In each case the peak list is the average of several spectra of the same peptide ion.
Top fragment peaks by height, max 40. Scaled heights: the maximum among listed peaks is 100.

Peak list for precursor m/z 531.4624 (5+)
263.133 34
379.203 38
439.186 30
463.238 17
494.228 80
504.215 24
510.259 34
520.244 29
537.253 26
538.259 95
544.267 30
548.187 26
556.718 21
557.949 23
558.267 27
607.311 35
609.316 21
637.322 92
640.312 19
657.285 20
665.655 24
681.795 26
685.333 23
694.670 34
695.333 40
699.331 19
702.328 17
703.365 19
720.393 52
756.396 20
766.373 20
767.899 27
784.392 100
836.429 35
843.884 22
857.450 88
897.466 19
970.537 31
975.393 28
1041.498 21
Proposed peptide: ETLDLSC(cam)YHNLEAHLHLLDGFR
Confidence: high, 90%
Interpreted peaks: 379.203 y3 | 494.228 y4 | 548.187 internal SC(cam)YH | 557.949 y14 3+ | 607.311 y5 | 665.655 y16 3+ | 694.670 y17 3+ | 703.365 y6-NH3 | 720.393 y6 | 767.899 y13 2+ | 836.429 y14 2+ | 857.450 y7 | 970.537 y8 | 1041.498 y17 2+

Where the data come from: The sample originates from Zea mays. Fragmentation = CID.